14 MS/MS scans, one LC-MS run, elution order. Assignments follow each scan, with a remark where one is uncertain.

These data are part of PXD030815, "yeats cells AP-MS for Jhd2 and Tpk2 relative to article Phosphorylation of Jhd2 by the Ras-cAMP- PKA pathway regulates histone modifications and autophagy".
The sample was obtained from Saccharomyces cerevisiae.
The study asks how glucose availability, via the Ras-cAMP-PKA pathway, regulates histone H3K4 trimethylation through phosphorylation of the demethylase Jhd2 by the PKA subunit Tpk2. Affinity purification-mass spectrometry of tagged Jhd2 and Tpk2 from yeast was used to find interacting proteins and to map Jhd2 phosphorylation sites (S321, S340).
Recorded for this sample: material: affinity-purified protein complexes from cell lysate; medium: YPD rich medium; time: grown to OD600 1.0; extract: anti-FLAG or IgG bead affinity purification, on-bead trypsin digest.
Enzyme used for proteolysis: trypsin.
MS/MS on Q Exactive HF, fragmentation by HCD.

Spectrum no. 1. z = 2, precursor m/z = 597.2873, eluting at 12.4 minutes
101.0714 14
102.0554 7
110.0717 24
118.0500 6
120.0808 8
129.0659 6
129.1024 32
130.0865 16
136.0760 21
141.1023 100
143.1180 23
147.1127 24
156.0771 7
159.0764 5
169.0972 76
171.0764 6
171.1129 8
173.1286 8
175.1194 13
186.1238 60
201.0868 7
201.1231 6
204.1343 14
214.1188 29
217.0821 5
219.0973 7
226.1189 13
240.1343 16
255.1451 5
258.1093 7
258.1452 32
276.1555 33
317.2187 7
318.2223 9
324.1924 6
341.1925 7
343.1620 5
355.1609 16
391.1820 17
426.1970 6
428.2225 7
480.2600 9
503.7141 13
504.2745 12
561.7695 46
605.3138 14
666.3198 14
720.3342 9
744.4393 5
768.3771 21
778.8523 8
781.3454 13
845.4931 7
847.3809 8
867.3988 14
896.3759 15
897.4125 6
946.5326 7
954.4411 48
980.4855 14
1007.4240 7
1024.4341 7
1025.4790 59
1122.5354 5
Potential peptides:
  APAGEYTLDEK | 0.99
Modifications: none | Explained intensity: 59%
Assigned peaks: 147.1127 y1 +K | 276.1555 y2 +E | 391.1820 y3 +D | 605.3138 y5 +TL | 768.3771 y6 +Y | 897.4125 y7 +E | 954.4411 y8 +G | 1025.4790 y9 +A | 1122.5354 y10 +P | 561.7695 y10(2+) | 169.0972 b2 +AP | 240.1343 b3 +A | 426.1970 b5 +GE | 129.1024 y1-H2O | 130.0865 y1-NH3 | 258.1452 y2-H2O | 141.1023 a2 | 101.0714 internal AG-CO | 129.0659 internal AG | 226.1189 internal PAG | 258.1093 internal AGE | 355.1609 internal PAGE | 102.0554 imm. E | 136.0760 imm. Y

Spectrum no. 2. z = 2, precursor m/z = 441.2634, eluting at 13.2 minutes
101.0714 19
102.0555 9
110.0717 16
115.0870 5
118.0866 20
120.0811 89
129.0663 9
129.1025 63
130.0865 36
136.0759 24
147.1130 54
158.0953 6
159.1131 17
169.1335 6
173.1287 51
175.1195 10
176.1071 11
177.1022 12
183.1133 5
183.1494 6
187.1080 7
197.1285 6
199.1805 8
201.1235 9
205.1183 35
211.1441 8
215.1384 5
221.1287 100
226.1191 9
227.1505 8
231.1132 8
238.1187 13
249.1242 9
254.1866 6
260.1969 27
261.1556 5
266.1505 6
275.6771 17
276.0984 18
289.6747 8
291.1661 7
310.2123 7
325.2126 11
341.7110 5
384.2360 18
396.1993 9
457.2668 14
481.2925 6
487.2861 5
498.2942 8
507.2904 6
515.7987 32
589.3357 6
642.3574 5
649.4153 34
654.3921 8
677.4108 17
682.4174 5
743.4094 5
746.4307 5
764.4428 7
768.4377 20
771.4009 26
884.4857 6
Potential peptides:
  INRPPVSV | 0.99
Modifications: none | Explained intensity: 18%
Assigned peaks: 118.0866 y1 +V | 205.1183 y2 +S | 498.2942 y5 +PPV | 654.3921 y6 +R | 768.4377 y7 +N | 384.2360 b3 +INR | 481.2925 b4 +P | 289.6747 b5(2+) +P | 677.4108 b6 +V | 764.4428 b7 +S | 187.1080 y2-H2O | 746.4307 b7-H2O | 649.4153 a6

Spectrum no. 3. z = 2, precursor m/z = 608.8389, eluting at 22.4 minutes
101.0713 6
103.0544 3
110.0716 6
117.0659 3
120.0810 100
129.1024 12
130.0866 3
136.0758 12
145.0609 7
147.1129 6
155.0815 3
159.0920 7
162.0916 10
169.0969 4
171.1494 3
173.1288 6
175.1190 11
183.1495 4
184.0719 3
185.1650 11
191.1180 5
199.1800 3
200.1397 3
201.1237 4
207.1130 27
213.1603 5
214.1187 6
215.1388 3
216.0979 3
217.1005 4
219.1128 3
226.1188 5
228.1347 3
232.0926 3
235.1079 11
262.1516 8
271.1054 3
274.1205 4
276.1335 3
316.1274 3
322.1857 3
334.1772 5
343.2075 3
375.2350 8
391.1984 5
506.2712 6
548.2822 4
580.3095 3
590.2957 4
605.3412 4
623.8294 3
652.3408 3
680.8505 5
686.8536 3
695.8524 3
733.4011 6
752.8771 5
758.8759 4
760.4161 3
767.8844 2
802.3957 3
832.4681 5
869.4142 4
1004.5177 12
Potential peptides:
  VLGDVQVYPAR | 0.95
Modifications: none | Explained intensity: 18%
Assigned peaks: 175.1190 y1 +R | 343.2075 y3 +PA | 506.2712 y4 +Y | 605.3412 y5 +V | 733.4011 y6 +Q | 832.4681 y7 +V | 1004.5177 y9 +GD | 213.1603 b2 +VL | 185.1650 a2 | 101.0713 imm. Q | 136.0758 imm. Y

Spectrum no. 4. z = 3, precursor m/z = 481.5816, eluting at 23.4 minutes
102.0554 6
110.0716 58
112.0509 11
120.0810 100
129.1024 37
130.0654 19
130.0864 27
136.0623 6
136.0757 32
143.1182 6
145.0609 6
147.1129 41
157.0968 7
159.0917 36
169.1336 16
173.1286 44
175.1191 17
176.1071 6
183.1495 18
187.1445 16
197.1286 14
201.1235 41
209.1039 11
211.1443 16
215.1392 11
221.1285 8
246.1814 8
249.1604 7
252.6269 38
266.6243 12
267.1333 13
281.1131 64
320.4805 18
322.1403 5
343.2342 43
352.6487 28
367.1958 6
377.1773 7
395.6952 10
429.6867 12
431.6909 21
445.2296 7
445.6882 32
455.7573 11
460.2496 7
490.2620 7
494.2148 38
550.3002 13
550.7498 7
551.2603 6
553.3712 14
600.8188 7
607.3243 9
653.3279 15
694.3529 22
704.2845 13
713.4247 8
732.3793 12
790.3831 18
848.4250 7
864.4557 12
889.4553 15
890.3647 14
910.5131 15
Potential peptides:
  HAWHGDWPLPVK | 0.99
Modifications: none | Explained intensity: 34%
Assigned peaks: 147.1129 y1 +K | 246.1814 y2 +V | 343.2342 y3 +P | 553.3712 y5 +PL | 209.1039 b2 +HA | 266.6243 b4(2+) +WH | 704.2845 b6 +GD | 352.6487 b6(2+) | 890.3647 b7 +W | 445.6882 b7(2+) | 494.2148 b8(2+) +P | 129.1024 y1-H2O | 130.0864 y1-NH3 | 110.0716 imm. H | 159.0917 imm. W

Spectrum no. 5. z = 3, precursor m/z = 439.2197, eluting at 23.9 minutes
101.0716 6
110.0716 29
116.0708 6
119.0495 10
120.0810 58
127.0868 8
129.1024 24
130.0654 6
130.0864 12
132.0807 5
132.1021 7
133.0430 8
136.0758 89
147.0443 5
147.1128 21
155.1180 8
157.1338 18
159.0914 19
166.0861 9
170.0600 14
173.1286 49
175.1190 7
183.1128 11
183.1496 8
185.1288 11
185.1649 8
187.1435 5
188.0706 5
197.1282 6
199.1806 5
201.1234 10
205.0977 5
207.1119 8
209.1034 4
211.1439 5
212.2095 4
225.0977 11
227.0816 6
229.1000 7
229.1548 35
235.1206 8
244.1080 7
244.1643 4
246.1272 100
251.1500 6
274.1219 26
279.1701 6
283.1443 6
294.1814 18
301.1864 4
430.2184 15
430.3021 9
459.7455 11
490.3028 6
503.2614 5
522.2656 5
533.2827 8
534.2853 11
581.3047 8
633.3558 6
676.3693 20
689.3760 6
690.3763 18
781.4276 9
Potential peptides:
  YFSHGFSPVFK | 0.95
Modifications: none | Explained intensity: 33%
Assigned peaks: 147.1128 y1 +K | 294.1814 y2 +F | 197.1282 y3(2+) +V | 490.3028 y4 +P | 781.4276 y7 +GFS | 459.7455 y8(2+) +H | 503.2614 y9(2+) +S | 129.1024 y1-H2O | 130.0864 y1-NH3 | 283.1443 a2 | 110.0716 imm. H | 120.0810 imm. F | 136.0758 imm. Y

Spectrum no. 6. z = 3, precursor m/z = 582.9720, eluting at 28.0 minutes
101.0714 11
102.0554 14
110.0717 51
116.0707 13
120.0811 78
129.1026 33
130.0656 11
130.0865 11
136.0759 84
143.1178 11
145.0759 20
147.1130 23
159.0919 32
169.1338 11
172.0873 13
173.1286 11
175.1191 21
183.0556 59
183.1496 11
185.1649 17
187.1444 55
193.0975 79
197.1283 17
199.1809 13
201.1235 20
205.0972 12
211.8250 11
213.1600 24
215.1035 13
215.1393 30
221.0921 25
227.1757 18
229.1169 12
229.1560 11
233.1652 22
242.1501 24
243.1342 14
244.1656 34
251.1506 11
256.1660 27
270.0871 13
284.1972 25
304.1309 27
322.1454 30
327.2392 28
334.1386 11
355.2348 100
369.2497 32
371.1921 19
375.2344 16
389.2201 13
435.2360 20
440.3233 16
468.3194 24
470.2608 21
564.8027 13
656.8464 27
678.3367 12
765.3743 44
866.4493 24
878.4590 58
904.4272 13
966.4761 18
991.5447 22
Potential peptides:
  GYTLPSHIISTSDVTR | 0.99
Modifications: none | Explained intensity: 32%
Assigned peaks: 175.1191 y1 +R | 375.2344 y3 +VT | 678.3367 y6 +TSD | 765.3743 y7 +S | 878.4590 y8 +I | 991.5447 y9 +I | 564.8027 y10(2+) +H | 656.8464 y12(2+) +PS | 221.0921 b2 +GY | 322.1454 b3 +T | 435.2360 b8(2+) | 304.1309 b3-H2O | 193.0975 a2 | 110.0717 imm. H | 136.0759 imm. Y

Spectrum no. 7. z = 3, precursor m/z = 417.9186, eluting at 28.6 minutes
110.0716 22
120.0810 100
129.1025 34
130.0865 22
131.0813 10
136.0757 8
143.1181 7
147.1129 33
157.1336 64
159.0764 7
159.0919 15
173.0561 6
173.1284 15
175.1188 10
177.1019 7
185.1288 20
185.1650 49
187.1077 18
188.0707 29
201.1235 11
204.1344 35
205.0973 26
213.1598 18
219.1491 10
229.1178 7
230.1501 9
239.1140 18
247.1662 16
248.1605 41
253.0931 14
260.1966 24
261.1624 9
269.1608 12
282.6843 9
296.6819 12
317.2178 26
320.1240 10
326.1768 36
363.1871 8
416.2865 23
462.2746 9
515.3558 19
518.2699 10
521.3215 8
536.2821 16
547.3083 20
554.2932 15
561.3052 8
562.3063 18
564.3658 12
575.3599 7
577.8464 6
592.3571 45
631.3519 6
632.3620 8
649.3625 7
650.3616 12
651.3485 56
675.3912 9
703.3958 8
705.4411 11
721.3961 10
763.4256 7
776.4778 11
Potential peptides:
  PGRPLAIALDTK | 0.99
Modifications: none | Explained intensity: 24%
Assigned peaks: 147.1129 y1 +K | 248.1605 y2 +T | 363.1871 y3 +D | 547.3083 y5 +AL | 577.8464 y11(2+) | 521.3215 b5 | 261.1624 b5(2+) | 592.3571 b6 +A | 296.6819 b6(2+) | 705.4411 b7 +I | 776.4778 b8 +A | 129.1025 y1-H2O | 130.0865 y1-NH3 | 230.1501 y2-H2O | 564.3658 a6

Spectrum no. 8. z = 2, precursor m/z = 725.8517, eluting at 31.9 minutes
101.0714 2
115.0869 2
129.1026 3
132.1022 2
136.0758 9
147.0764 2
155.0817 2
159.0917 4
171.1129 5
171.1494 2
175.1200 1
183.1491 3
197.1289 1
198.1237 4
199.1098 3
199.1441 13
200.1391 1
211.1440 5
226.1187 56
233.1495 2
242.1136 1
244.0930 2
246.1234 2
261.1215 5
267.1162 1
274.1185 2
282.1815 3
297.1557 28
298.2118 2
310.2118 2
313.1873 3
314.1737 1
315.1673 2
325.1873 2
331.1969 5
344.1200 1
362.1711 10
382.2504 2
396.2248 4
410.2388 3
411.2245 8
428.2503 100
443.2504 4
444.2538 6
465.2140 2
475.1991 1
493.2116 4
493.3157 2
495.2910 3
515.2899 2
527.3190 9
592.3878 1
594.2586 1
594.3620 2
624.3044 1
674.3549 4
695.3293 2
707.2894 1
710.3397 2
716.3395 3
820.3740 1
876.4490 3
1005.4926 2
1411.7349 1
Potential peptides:
  ATSWETTPMDIAK | 0.50
Assigned peaks: 674.3549 y6 | 876.4490 y8 +TT | 1005.4926 y9 +E | 129.1026 y1-H2O | 200.1391 y2-H2O | 428.2503 y4-H2O | 155.0817 b2-H2O | 242.1136 b3-H2O | 159.0917 imm. W

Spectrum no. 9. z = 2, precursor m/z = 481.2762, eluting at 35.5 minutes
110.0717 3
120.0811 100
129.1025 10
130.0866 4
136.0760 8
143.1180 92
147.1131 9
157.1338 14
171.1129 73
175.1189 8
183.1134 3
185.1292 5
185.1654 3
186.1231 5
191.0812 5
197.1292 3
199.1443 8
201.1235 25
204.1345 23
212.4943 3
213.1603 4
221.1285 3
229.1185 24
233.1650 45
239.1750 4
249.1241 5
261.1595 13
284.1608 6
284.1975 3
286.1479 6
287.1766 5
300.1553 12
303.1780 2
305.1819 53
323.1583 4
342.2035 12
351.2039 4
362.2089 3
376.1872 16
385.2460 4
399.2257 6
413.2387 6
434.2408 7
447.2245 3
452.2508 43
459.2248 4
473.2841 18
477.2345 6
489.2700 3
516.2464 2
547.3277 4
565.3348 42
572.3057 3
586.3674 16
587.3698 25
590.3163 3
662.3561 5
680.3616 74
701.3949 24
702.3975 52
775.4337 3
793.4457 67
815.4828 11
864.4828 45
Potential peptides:
  FLDIGLQR | 0.65
Assigned peaks: 175.1189 y1 +R | 303.1780 y2 +Q | 473.2841 y4 +GL | 586.3674 y5 +I | 701.3949 y6 +D | 351.2039 y6(2+) | 261.1595 b2 +FL | 376.1872 b3 +D | 489.2700 b4 +I | 286.1479 y2-NH3 | 399.2257 y7-NH3(2+) | 233.1650 a2 | 284.1975 internal IGL | 342.2035 internal LDI | 120.0811 imm. F

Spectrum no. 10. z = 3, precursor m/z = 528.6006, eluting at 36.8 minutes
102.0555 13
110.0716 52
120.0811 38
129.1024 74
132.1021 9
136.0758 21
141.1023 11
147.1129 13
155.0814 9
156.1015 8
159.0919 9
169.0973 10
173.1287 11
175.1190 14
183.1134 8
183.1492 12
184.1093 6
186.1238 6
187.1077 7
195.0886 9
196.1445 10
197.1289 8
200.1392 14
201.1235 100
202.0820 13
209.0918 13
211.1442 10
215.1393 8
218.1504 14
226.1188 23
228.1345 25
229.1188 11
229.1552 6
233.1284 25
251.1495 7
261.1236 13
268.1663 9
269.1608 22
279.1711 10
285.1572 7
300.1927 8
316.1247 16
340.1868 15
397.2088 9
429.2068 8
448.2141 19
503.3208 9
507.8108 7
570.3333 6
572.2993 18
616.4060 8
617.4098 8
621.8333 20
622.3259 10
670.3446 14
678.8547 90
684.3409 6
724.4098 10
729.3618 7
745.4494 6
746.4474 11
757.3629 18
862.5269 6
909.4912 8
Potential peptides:
  DKPYFDAEHVIHI | 0.30
Assigned peaks: 132.1021 y1 +I | 269.1608 y2 +H | 251.1495 y2-H2O | 226.1188 b2-H2O | 102.0555 imm. E | 110.0716 imm. H | 120.0811 imm. F | 136.0758 imm. Y

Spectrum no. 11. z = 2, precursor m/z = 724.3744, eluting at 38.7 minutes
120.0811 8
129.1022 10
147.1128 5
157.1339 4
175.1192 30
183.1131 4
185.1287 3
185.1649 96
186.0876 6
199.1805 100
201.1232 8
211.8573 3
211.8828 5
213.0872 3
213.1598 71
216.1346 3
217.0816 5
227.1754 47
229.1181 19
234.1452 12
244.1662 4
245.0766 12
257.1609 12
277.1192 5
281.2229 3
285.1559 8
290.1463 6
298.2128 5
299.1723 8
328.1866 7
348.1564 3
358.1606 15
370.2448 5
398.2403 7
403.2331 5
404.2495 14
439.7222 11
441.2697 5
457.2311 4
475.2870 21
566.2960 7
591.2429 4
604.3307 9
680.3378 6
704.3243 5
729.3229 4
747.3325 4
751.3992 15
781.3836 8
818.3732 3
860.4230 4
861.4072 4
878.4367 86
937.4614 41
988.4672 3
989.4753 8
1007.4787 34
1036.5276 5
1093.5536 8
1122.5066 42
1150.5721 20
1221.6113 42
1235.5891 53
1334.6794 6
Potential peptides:
  LVLDEPTNYLDR | 0.50
  IVLDEPTNYLDR | 0.50
Assigned peaks (best match): 175.1192 y1 +R | 290.1463 y2 +D | 403.2331 y3 +L | 566.2960 y4 +Y | 680.3378 y5 +N | 781.3836 y6 +T | 878.4367 y7 +P | 439.7222 y7(2+) | 1007.4787 y8 +E | 1122.5066 y9 +D | 1235.5891 y10 +L | 213.1598 b2 +LV | 441.2697 b4 +LD | 860.4230 y7-H2O | 861.4072 y7-NH3 | 989.4753 y8-H2O | 185.1649 a2 | 201.1232 internal LD-CO | 217.0816 internal DE-CO | 229.1181 internal LD | 245.0766 internal DE | 328.1866 internal VLD | 358.1606 internal LDE | 457.2311 internal VLDE | 704.3243 internal PTNYLD

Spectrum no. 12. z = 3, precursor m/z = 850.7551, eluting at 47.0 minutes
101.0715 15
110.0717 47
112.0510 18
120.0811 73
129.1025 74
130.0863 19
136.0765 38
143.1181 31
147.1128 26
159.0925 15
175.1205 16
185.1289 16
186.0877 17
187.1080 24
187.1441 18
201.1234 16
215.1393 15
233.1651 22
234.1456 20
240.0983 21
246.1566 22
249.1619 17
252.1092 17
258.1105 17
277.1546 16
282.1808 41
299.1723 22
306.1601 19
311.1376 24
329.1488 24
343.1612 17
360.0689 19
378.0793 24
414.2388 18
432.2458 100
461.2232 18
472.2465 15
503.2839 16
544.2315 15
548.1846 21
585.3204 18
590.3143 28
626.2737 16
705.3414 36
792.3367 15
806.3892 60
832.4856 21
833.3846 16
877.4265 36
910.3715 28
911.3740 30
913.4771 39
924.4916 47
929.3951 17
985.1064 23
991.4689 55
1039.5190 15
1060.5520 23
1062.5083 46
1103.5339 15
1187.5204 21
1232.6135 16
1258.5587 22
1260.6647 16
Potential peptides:
  LKDPMGNNITFSGLANATDSAPTSK | 0.90
Modifications: none | Explained intensity: 39%
Assigned peaks: 147.1128 y1 +K | 234.1456 y2 +S | 432.2458 y4 +PT | 503.2839 y5 +A | 590.3143 y6 +S | 705.3414 y7 +D | 806.3892 y8 +T | 877.4265 y9 +A | 991.4689 y10 +N | 1062.5083 y11 +A | 1232.6135 y13 +GL | 129.1025 y1-H2O | 130.0863 y1-NH3 | 159.0925 y3-H2O(2+) | 414.2388 y4-H2O | 299.1723 internal LAN | 120.0811 imm. F

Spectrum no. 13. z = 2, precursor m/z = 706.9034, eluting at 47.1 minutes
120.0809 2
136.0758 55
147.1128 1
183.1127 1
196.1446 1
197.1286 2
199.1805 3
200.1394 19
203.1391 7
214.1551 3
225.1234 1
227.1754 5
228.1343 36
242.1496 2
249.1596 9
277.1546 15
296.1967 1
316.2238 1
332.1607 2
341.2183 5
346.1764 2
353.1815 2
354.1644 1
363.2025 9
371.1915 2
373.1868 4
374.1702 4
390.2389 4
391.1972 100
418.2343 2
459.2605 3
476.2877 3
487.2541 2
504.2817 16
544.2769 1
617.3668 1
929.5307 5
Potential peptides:
  QIEIPEGVTVSIK | 0.70
Assigned peaks: 147.1128 y1 +K | 929.5307 y9 | 242.1496 b2 +QI | 371.1915 b3 +E | 225.1234 b2-NH3 | 353.1815 b3-H2O | 354.1644 b3-NH3 | 214.1551 a2

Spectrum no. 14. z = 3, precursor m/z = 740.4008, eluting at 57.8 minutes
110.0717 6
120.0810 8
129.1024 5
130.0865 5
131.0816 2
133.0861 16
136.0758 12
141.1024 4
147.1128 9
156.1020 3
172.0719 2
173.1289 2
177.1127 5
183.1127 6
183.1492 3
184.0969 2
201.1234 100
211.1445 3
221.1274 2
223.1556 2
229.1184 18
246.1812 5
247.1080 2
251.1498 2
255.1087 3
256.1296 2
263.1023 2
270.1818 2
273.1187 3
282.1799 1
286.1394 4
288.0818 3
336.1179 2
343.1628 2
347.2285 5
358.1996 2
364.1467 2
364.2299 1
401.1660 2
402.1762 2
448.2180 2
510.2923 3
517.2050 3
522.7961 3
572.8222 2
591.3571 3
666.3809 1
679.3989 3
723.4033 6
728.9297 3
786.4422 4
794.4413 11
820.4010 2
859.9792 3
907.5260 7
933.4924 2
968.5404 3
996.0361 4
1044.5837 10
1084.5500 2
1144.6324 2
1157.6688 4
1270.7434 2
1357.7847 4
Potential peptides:
  DLGGGTFDVSLLHIAGGVYTVK | 0.90
Modifications: none | Explained intensity: 74%
Assigned peaks: 147.1128 y1 +K | 246.1812 y2 +V | 347.2285 y3 +T | 510.2923 y4 +Y | 666.3809 y6 +GV | 723.4033 y7 +G | 794.4413 y8 +A | 907.5260 y9 +I | 1044.5837 y10 +H | 522.7961 y10(2+) | 1157.6688 y11 +L | 1270.7434 y12 +L | 1357.7847 y13 +S | 679.3989 y13(2+) | 728.9297 y14(2+) +V | 786.4422 y15(2+) +D | 859.9792 y16(2+) +F | 996.0361 y20(2+) | 229.1184 b2 +DL | 286.1394 b3 +G | 343.1628 b4 +G | 129.1024 y1-H2O | 130.0865 y1-NH3 | 201.1234 a2 | 172.0719 internal GGG | 223.1556 internal LH-CO | 251.1498 internal LH | 263.1023 internal FD | 273.1187 internal GGGT | 110.0717 imm. H | 120.0810 imm. F | 136.0758 imm. Y